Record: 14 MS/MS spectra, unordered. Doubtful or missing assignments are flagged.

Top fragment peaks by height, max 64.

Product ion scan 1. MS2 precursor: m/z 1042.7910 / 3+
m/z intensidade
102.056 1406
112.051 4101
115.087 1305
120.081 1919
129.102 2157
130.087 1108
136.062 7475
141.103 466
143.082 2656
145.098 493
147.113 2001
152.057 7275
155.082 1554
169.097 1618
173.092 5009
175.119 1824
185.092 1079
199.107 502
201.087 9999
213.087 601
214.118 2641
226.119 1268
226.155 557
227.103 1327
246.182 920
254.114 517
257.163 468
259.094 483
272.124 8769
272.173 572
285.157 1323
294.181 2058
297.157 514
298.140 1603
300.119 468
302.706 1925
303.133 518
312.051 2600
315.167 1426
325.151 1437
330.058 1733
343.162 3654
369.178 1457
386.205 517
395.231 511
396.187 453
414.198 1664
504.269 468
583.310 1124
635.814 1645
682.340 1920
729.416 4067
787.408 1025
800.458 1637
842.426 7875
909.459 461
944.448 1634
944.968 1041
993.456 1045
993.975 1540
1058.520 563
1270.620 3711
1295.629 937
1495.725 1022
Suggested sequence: AEAAAADTEVTNSSNTGS[Phospho]VPDEEAPKEEVK [toss-up] or AEAAAADTEVTNSS[Phospho]NTGSVPDEEAPKEEVK [long shot] or AEAAAADTEVTNS[Phospho]SNTGSVPDEEAPKEEVK [long shot] or AEAAAADTEVTNSSNT[Phospho]GSVPDEEAPKEEVK [long shot]
Marked peaks for the first candidate: E immonium at 102.056; y(1)-H2O at 129.102; y(1)-NH3 at 130.087; y(1) at 147.113; a(2) at 173.092; b(2) at 201.087; internal AAA at 214.118; y(2) at 246.182; b(3)-H2O at 254.114; b(3) at 272.124; internal AAAA at 285.157; internal EAP at 298.140; internal TNS at 303.133; a(4) at 315.167; b(4)-H2O at 325.151; b(4) at 343.162; a(5) at 386.205; b(5)-H2O at 396.187; b(5) at 414.198; y(4) at 504.269; internal PKEEV at 583.310; y(11) 2+ at 635.814; y(6) at 729.416; y(7) at 800.458; y(11) at 1270.620; y(14)-H3PO4 at 1495.725

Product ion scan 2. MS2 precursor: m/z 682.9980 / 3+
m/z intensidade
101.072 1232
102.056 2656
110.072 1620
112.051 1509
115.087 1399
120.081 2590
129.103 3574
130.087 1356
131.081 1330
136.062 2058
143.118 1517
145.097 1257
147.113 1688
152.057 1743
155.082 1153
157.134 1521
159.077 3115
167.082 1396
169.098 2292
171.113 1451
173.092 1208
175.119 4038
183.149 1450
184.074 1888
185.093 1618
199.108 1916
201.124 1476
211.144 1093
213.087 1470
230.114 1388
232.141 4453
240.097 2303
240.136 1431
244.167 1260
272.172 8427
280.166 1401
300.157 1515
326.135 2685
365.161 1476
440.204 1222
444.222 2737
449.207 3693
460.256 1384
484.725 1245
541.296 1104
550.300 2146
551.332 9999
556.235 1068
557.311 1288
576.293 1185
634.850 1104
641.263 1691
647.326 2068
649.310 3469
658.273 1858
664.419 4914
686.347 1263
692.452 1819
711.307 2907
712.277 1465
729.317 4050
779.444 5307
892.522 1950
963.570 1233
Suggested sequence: QQETGGGAVSAAIDIPLS[Phospho]PR [very likely]
Modifications: phosphorylation on S18 | Bonds covered: 5 of 19 | Source protein: Autophagy-related protein 13 (NCU04840, Q7S6J5) | Order not fixed by the main ion series: Q1-G7, V9-I15, P16-S18
Marked peaks: a(1) at 101.072; E immonium at 102.056; y(1) at 175.119; internal SAA at 230.114; b(2)-NH3 at 240.097; y(2) at 272.172; internal AID at 300.157; y(5)-H3PO4 at 551.332; y(5) at 649.310; b(7) at 658.273; y(6)-H3PO4 at 664.419; b(8)-H2O at 711.307; b(8) at 729.317; y(7)-H3PO4 at 779.444; y(8)-H3PO4 at 892.522; y(9)-H3PO4 at 963.570

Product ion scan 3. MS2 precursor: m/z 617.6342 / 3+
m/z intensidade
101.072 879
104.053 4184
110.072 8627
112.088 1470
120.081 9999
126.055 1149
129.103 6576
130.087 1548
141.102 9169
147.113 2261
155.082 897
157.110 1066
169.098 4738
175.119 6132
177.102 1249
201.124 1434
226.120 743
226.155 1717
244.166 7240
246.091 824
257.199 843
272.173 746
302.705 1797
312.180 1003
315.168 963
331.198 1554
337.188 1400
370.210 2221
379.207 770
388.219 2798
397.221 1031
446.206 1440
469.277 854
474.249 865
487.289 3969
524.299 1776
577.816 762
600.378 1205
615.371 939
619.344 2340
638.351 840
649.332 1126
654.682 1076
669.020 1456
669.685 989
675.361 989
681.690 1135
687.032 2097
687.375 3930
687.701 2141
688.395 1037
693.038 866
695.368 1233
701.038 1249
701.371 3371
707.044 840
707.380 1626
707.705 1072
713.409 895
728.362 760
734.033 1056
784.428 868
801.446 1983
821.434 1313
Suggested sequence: KKS[Phospho]GFSGFMNSLVGSPK [toss-up] or KKSGFS[Phospho]GFMNSLVGSPK [toss-up]
Source protein: Serine/threonine-protein kinase ste20 (stk-4, Q7RZD3)
Marked peaks for the first candidate: M immonium at 104.053; F immonium at 120.081; b(2) 2+ at 129.103; y(1)-NH3 at 130.087; y(1) at 147.113; y(2)-H2O at 226.155; y(2) at 244.166; b(2) at 257.199; internal NSL at 315.168; y(3) at 331.198; y(4)-H2O at 370.210; y(4) at 388.219; internal MNSL at 446.206; y(5)-H2O at 469.277; y(5) at 487.289; y(6) at 600.378; y(8)-NH3 at 784.428; y(8) at 801.446; b(8)-H3PO4 at 821.434

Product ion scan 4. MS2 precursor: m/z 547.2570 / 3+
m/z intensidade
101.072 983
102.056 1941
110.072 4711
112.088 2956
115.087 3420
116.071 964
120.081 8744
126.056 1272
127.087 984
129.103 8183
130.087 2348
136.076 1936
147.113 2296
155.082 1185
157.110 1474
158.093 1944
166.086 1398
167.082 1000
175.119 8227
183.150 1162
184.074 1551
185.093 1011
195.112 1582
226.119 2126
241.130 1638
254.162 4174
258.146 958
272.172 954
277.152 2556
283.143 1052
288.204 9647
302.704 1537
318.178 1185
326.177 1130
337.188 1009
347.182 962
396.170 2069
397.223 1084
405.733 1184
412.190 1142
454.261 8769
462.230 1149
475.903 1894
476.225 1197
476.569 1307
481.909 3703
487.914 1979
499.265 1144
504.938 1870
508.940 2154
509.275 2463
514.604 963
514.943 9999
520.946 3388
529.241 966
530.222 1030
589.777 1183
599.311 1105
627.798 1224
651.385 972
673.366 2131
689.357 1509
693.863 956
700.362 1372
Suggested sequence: RRGS[Phospho]NASAASAGADIR [likely] or RRGSNAS[Phospho]AASAGADIR [long shot]
Source protein: DUF625 domain-containing protein (NCU06389, V5INY8)
Marked peaks for the first candidate: R-NH3 immonium at 112.088; b(2) 2+ at 157.110; y(1)-NH3 at 158.093; y(1) at 175.119; b(5)-H3PO4 2+ at 277.152; y(2) at 288.204; b(7)-H2O 2+ at 396.170; prec-H3PO4 3+ at 514.604; b(14)-H3PO4 2+ at 627.798; y(7) at 689.357

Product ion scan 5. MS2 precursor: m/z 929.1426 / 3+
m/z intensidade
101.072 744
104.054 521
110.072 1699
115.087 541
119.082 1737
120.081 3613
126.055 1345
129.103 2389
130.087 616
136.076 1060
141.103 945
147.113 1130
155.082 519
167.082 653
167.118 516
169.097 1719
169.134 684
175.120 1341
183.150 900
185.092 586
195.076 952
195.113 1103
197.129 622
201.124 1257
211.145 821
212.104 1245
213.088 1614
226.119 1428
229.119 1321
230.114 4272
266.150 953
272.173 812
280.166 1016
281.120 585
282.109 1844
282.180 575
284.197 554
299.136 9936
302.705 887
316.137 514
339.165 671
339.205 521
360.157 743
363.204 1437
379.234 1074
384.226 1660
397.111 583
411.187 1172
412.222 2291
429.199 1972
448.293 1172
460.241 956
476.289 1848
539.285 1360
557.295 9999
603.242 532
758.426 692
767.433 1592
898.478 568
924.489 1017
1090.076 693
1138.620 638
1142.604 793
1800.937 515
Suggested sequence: TQS[Phospho]LPPPALPQLVAEQHMPIPPTDK [very likely]
Modifications: phosphorylation on S3 | Bonds covered: 10 of 24 | Source protein: Nucleolar essential protein 1 (NCU02428, V5IKE3) | Order not fixed by the main ion series: T1-Q2, P6-L9, P10-H17, P19-I20, P22-D24
Marked peaks: Q immonium at 101.072; M immonium at 104.054; H immonium at 110.072; y(1)-H2O at 129.103; y(1)-NH3 at 130.087; internal PA-CO at 141.103; y(1) at 147.113; internal PP-CO at 167.118; internal PA at 169.097; internal LP-CO at 183.150; internal PP at 195.113; internal LP at 211.145; b(2)-H2O at 212.104; b(2)-NH3 at 213.088; internal PQ at 226.119; b(2) at 230.114; internal PPA at 266.150; internal PAL at 282.180; internal LVA at 284.197; b(3)-H3PO4 at 299.136; internal LPQ at 339.205; internal PPPA at 363.204; internal PPAL at 379.234; b(3) at 397.111; internal PPTD at 411.187; b(4)-H3PO4 at 412.222; y(4) at 460.241; internal PPPAL at 476.289; y(5)-H2O at 539.285; y(5) at 557.295; y(7) at 767.433; y(8) at 898.478; y(20) 2+ at 1090.076; y(21) 2+ at 1138.620; y(16) at 1800.937

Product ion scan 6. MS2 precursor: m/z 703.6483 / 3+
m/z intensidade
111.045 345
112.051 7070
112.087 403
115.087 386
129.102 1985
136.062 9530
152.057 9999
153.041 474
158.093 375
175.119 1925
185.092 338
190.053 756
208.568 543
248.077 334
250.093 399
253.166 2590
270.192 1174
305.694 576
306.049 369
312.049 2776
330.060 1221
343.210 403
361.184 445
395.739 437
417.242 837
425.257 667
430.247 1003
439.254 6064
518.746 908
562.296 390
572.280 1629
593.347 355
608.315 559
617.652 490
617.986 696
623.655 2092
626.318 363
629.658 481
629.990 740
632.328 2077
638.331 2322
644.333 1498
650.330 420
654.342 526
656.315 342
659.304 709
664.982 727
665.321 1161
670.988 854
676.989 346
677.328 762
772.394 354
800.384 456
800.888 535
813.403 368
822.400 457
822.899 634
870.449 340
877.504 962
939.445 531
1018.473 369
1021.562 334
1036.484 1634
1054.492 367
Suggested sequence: LRPSRPTS[Phospho]PPNS[Phospho]SPNGER [toss-up] or LRPSRPTS[Phospho]PPNSS[Phospho]PNGER [long shot] or LRPSRPT[Phospho]SPPNS[Phospho]SPNGER [long shot] or LRPSRPT[Phospho]SPPNSS[Phospho]PNGER [long shot]
Source protein: Protein efr-3 (efr-3, Q7SHX8)
Marked peaks for the first candidate: R-NH3 immonium at 112.087; y(1)-NH3 at 158.093; y(1) at 175.119; b(2)-NH3 at 253.166; b(2) at 270.192; b(5) 2+ at 305.694; y(3) at 361.184; b(7)-H2O 2+ at 395.739; b(8)-H3PO4 2+ at 439.254; y(10)-H3PO4 2+ at 518.746; y(5) at 572.280; b(5)-NH3 at 593.347; y(6) at 659.304; prec-H3PO4 3+ at 670.988; b(8)-H3PO4 at 877.504; y(10)-H3PO4 at 1036.484

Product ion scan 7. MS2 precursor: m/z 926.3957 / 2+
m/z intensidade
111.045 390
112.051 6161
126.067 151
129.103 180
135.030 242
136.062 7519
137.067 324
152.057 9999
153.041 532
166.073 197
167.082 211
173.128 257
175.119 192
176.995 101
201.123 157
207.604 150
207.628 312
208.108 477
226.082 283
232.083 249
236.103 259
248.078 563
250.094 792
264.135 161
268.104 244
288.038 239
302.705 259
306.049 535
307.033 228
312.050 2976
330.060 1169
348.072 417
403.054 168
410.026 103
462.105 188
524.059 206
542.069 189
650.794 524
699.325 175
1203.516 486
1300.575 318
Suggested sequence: TVSS[Phospho]PPPGSAQGEDTADR [likely] or TVS[Phospho]SPPPGSAQGEDTADR [long shot]
Source protein: Golgi reassembly stacking protein (NCU09217, Q1K6C8)
Marked peaks for the first candidate: a(2) at 173.128; y(1) at 175.119; b(2) at 201.123; y(13) 2+ at 650.794; y(14) 2+ at 699.325; y(12) at 1203.516; y(13) at 1300.575

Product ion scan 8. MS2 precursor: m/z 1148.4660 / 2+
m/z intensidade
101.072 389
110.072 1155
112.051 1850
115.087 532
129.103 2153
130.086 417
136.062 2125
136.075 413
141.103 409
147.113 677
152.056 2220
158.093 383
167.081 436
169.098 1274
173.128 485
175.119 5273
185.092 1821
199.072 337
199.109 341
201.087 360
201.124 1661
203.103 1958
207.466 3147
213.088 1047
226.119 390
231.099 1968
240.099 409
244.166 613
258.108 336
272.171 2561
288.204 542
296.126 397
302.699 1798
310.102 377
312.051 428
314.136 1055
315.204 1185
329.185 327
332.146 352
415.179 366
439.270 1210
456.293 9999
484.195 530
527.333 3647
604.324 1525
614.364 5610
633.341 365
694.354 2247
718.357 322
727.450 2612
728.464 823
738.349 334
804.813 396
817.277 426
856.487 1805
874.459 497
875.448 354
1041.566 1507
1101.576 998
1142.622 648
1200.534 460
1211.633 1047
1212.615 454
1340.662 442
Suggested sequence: TETTES[Phospho]EES[Phospho]TGQELSAPAIR [toss-up] or TETT[Phospho]ESEES[Phospho]TGQELSAPAIR [toss-up]
Source protein: tRNA (guanine-N(7)-)-methyltransferase (trm8, Q7RZC1)
Marked peaks for the first candidate: Q immonium at 101.072; internal AP-CO at 141.103; y(1)-NH3 at 158.093; internal AP at 169.098; internal LS-CO at 173.128; y(1) at 175.119; internal LS at 201.124; a(2) at 203.103; b(2)-H2O at 213.088; b(2) at 231.099; internal QE-H2O at 240.099; internal QE at 258.108; y(2) at 288.204; b(3)-H2O at 314.136; b(3) at 332.146; b(4)-H2O at 415.179; y(4)-NH3 at 439.270; y(4) at 456.293; y(5) at 527.333; y(6) at 614.364; y(7) at 727.450; y(8) at 856.487; y(10) at 1041.566; y(11) at 1142.622; y(12)-H3PO4 at 1211.633

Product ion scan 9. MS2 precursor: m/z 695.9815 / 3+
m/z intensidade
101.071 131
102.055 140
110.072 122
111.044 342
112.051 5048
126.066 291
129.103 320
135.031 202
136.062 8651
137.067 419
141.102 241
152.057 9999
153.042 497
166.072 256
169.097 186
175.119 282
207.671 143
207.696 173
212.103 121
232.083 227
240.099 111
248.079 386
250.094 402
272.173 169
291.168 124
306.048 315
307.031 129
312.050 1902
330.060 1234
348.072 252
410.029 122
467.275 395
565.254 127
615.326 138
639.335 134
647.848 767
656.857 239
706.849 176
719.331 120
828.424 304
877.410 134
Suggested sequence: RGS[Phospho]LAQTSEQASAGNDAASGK [toss-up] or RGSLAQTS[Phospho]EQASAGNDAASGK [long shot]
Marked peaks for the first candidate: Q immonium at 101.071; E immonium at 102.055; y(1)-H2O at 129.103; y(3) at 291.168; b(5)-H3PO4 at 467.275; b(5) at 565.254; y(8) at 719.331; y(10) at 877.410

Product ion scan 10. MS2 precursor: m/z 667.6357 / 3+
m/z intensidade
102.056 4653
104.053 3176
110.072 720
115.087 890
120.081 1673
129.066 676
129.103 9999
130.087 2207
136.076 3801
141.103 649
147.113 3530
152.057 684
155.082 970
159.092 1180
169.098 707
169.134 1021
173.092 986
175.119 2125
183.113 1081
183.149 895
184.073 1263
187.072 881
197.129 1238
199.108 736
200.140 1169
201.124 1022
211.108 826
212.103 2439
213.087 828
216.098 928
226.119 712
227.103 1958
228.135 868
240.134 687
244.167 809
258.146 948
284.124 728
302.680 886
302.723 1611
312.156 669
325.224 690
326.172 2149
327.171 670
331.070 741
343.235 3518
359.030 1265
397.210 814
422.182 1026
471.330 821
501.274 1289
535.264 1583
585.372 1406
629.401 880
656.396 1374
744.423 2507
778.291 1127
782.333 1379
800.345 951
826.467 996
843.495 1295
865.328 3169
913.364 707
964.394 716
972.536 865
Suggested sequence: EAT[Phospho]KDDSAMEVDSAKPVK [toss-up] or EATKDDS[Phospho]AMEVDSAKPVK [toss-up]
Source protein: DUF2423 domain-containing protein (NCU06214, Q7SBA9)
Marked peaks for the first candidate: a(1) at 102.056; M immonium at 104.053; y(1)-H2O at 129.103; y(1)-NH3 at 130.087; y(1) at 147.113; a(2) at 173.092; b(3)-H3PO4 at 284.124; y(3)-H2O at 325.224; y(3) at 343.235; y(4) at 471.330; y(6) at 629.401; y(7) at 744.423; b(8)-H3PO4 at 800.345; y(8)-NH3 at 826.467; y(8) at 843.495; y(9) at 972.536

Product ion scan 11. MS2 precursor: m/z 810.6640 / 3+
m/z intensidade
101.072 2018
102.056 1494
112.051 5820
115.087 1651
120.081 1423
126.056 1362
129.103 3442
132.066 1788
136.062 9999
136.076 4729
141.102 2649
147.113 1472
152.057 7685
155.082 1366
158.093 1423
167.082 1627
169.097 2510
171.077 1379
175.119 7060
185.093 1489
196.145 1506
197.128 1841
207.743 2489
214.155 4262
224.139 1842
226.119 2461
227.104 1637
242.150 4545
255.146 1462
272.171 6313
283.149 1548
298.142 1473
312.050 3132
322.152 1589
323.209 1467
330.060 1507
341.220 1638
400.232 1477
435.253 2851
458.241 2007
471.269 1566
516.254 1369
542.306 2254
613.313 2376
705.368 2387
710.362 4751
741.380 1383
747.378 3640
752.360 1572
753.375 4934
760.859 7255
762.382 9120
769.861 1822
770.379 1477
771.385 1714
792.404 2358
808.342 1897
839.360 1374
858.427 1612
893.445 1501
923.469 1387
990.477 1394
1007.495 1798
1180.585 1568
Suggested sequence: YAQQSDY[Phospho]DSDAVNTSYAAQPR [long shot] or YAQQS[Phospho]DYDSDAVNTSYAAQPR [long shot] or YAQQSDYDS[Phospho]DAVNTSYAAQPR [long shot]
Source protein: Uncharacterized protein (NCU16972, V5IM67)
Marked peaks for the first candidate: Q immonium at 101.072; Y immonium at 136.076; y(1)-NH3 at 158.093; y(1) at 175.119; y(2)-NH3 at 255.146; y(2) at 272.171; y(3) at 400.232; y(4) at 471.269; y(5) at 542.306; y(6) at 705.368; y(7) at 792.404; y(8) at 893.445; y(9)-NH3 at 990.477; y(9) at 1007.495

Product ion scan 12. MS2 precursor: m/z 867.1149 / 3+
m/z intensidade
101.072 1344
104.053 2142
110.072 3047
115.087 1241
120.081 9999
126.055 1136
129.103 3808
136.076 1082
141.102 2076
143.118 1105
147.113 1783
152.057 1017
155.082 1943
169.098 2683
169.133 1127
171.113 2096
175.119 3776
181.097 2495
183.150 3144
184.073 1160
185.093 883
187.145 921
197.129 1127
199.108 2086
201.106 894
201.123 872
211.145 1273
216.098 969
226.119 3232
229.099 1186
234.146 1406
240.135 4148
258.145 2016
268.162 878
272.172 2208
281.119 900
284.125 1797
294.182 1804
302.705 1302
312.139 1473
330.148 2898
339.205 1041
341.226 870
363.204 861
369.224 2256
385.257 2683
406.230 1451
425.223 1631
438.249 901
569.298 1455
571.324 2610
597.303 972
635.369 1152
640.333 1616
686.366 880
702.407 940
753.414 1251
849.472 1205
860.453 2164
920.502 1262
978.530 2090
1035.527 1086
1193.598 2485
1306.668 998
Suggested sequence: GSIINTASVVALVGSAT[Phospho]PQLAYTASK [toss-up] or GSIINTASVVALVGS[Phospho]ATPQLAYTASK [long shot] or GSIINTAS[Phospho]VVALVGSATPQLAYTASK [long shot] or GSIINT[Phospho]ASVVALVGSATPQLAYTASK [long shot]
Source protein: Short-chain dehydrogenase/reductase (NCU02480, V5IP82)
Marked peaks for the first candidate: Q immonium at 101.072; y(1)-H2O at 129.103; Y immonium at 136.076; y(1) at 147.113; y(2) at 234.146; b(3)-H2O at 240.135; b(3) at 258.145; y(4) at 406.230; y(5) at 569.298; y(6) at 640.333; y(7) at 753.414; y(9) at 978.530

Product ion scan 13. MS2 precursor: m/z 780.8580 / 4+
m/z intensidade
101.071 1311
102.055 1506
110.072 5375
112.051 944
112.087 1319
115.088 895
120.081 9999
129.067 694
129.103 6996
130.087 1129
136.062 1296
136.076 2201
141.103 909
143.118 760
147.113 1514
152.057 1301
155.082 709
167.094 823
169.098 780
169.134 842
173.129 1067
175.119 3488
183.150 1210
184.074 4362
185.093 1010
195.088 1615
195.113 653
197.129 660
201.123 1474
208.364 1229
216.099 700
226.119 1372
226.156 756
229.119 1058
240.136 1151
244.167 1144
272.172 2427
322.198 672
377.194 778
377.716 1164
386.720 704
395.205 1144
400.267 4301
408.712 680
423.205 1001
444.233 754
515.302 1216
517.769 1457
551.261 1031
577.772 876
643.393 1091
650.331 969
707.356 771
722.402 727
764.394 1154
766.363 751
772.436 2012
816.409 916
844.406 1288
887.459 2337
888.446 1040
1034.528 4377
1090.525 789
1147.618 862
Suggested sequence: IDGHQVGHPSGS[Phospho]FTEENTIFDEKDKPR [toss-up] or IDGHQVGHPS[Phospho]GSFTEENTIFDEKDKPR [toss-up] or IDGHQVGHPSGSFT[Phospho]EENTIFDEKDKPR [long shot]
Source protein: RCC1-like domain-containing protein (NCU05513, Q7S6S6)
Marked peaks for the first candidate: Q immonium at 101.071; E immonium at 102.055; H immonium at 110.072; R-NH3 immonium at 112.087; F immonium at 120.081; internal GH-CO at 167.094; y(1) at 175.119; internal PS at 185.093; internal GH at 195.088; a(2) at 201.123; internal NT at 216.099; internal KP at 226.156; b(2) at 229.119; y(2) at 272.172; y(5) 2+ at 322.198; y(6)-H2O 2+ at 377.716; y(6) 2+ at 386.720; a(4) at 395.205; y(3) at 400.267; b(4) at 423.205; y(7) 2+ at 444.233; y(4) at 515.302; y(8) 2+ at 517.769; b(5) at 551.261; b(12)-H3PO4 2+ at 577.772; y(5) at 643.393; b(6) at 650.331; b(7) at 707.356; b(15)-H3PO4 2+ at 766.363; y(6) at 772.436; a(8) at 816.409; b(8) at 844.406; y(7) at 887.459; y(8) at 1034.528; y(9) at 1147.618

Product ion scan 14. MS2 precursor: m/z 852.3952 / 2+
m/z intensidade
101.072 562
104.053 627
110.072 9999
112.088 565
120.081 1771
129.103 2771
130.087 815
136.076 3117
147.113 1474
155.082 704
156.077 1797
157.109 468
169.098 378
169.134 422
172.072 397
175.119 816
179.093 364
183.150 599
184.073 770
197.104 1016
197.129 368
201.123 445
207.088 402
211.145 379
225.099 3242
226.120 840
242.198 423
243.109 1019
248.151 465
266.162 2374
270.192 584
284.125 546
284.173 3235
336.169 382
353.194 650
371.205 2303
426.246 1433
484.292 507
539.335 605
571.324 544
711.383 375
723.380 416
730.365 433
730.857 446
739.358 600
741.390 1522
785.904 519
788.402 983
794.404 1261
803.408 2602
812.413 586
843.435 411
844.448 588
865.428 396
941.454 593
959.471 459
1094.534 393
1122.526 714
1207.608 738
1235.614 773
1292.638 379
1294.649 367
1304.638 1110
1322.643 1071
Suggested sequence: RISS[Phospho]ISDMSYLSHK [toss-up] or RIS[Phospho]SISDMSYLSHK [long shot] or RISSIS[Phospho]DMSYLSHK [long shot]
Source protein: Acetyl-CoA carboxylase (NCU08535, Q7SBL5)
Marked peaks for the first candidate: M immonium at 104.053; H immonium at 110.072; R-NH3 immonium at 112.088; y(1)-H2O at 129.103; y(1)-NH3 at 130.087; Y immonium at 136.076; y(1) at 147.113; internal SH-CO at 197.104; internal IS at 201.123; internal SH-H2O at 207.088; internal SH at 225.099; a(2) at 242.198; y(2)-H2O at 266.162; b(2) at 270.192; y(2) at 284.173; y(3)-H2O at 353.194; y(3) at 371.205; b(4)-H3PO4 at 426.246; y(4) at 484.292; b(5)-H3PO4 at 539.335; b(13)-H3PO4 2+ at 730.365; b(7)-H3PO4 at 741.390; prec-H3PO4 2+ at 803.408; y(7) at 865.428; b(9)-H3PO4 at 959.471; b(10)-H3PO4 at 1122.526; b(11)-H3PO4 at 1235.614; b(12)-H3PO4 at 1322.643

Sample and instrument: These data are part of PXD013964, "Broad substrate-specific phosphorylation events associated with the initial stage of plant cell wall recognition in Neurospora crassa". Organism(s): Neurospora crassa. Enzyme used for proteolysis: trypsin. Measured on Q Exactive.